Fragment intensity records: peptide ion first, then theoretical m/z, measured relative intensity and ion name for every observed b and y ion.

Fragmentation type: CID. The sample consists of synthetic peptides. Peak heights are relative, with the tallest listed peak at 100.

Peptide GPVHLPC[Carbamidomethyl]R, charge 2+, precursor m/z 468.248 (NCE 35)
432.202   100 (y3) / 341.676   94 (y5++) / 545.286   63 (y4) /
504.293   57 (b5) / 682.345   44 (y5) / 391.209   36 (b4) /
391.211   36 (y6++) / 439.737   12 (y7++) / 781.414   9 (y6) /
155.081   6 (b2) / 254.150   4 (b3) / 175.119   4 (y1) /
761.376   3 (b7) / 601.346   2 (b6) / 335.150   2 (y2) /
381.192   1 (b7++) / 273.147   1 (y4++) / 878.466   1 (y7) /
196.108   1 (b4++) / 301.176   1 (b6++)

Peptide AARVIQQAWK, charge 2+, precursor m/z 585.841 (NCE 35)
838.489   100 (b8) / 1024.569   55 (b9) / 333.192   24 (y2) /
767.452   24 (b7) / 639.394   18 (b6) / 511.335   15 (b5) /
512.788   13 (b9++) / 404.229   10 (y3) / 419.748   9 (b8++) /
872.499   8 (y7) / 532.288   8 (y4) / 660.346   7 (y5) /
299.183   6 (b3) / 773.430   6 (y6) / 384.230   5 (b7++) /
398.251   3 (b4) / 550.322   3 (y9++) / 320.200   1 (b6++) /
256.171   1 (b5++) / 387.219   1 (y6++) / 1028.600   1 (y8)

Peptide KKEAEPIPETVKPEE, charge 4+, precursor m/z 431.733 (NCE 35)
526.291   100 (b14+++) / 562.303   16 (b10++) / 502.251   11 (y4) /
416.208   10 (y7++) / 148.060   9 (y1) / 342.190   9 (b6++) /
601.319   9 (y5) / 447.258   7 (b8++) / 351.687   6 (y6++) /
374.156   6 (y3) / 702.367   5 (y6) / 301.163   4 (y5++) /
293.663   4 (b5++) / 796.456   4 (b7) / 586.320   3 (b5) /
408.227   2 (b11+++) / 532.610   2 (y14+++) / 457.277   2 (b4) /
611.838   2 (b11++) / 386.240   2 (b3) / 298.508   1 (b8+++) /
257.197   1 (b2) / 450.926   1 (b12+++) / 129.102   1 (b2++) /
129.418   1 (b3+++) / 464.735   1 (y8++) / 483.277   1 (b13+++) /
634.324   1 (y11++) / 277.103   1 (y2) / 228.462   1 (b6+++) /
229.142   1 (b4++) / 251.629   1 (y4++) / 683.372   1 (b6) /
798.412   1 (y14++) / 266.157   1 (b7+++) / 893.509   1 (b8) /
734.364   1 (y13++) / 831.409   1 (y7) / 341.522   1 (b9+++) /
724.411   1 (b13++) / 196.111   1 (b5+++) / 193.624   1 (b3++) /
153.097   1 (b4+++) / 788.933   1 (b14++) / 1022.552   1 (b9) /
928.462   1 (y8) / 1123.599   1 (b10)

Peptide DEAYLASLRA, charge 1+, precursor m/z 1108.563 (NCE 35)
993.536   100 (y9) / 1019.516   10 (b9) / 793.457   1 (y7) /
663.298   1 (b6) / 517.309   1 (y5) / 446.272   1 (y4) /
750.330   1 (b7) / 863.415   1 (b8) / 592.261   1 (b5) /
479.177   1 (b4) / 864.494   1 (y8) / 630.393   1 (y6) /
359.240   1 (y3) / 316.114   1 (b3)

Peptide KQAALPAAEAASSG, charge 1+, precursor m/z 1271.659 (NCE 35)
760.347   100 (y9) / 1022.563   94 (b11) / 1196.627   74 (b13) /
1109.595   63 (b12) / 880.489   50 (b9) / 951.526   43 (b10) /
751.446   26 (b8) / 873.431   18 (y10) / 512.319   16 (b5) /
680.409   13 (b7) / 1143.564   12 (y13) / 944.468   6 (y11) /
1015.505   4 (y12) / 609.372   3 (b6) / 592.257   2 (y7) /
663.294   2 (y8) / 521.220   2 (y6) / 399.235   1 (b4) /
392.178   1 (y5)

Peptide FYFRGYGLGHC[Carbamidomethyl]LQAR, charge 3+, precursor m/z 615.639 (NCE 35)
647.329   100 (y5) / 487.299   42 (y4) / 1061.520   39 (b9) /
767.888   36 (y13++) / 392.698   32 (y6++) / 599.793   24 (b10++) /
784.388   23 (y6) / 1004.499   22 (b8) / 841.410   22 (y7) /
587.793   15 (y10++) / 800.380   14 (b13++) / 421.208   14 (y7++) /
679.809   14 (b11++) / 374.215   12 (y3) / 835.898   10 (b14++) /
891.415   10 (b7) / 506.261   9 (y9++) / 736.351   8 (b12++) /
834.393   8 (b6) / 849.420   6 (y14++) / 671.330   6 (b5) /
477.751   4 (y8++) / 694.354   4 (y12++) / 954.494   4 (y8) /
246.156   4 (y2) / 244.153   4 (y4++) / 1198.579   3 (b10) /
311.139   2 (b2) / 417.700   2 (b6++) / 458.207   2 (b3) /
324.168   2 (y5++) / 531.264   2 (b9++) / 446.211   2 (b7++) /
175.119   1 (y1) / 336.169   1 (b5++) / 1358.610   1 (b11) /
1471.694   1 (b12) / 1231.600   1 (y11)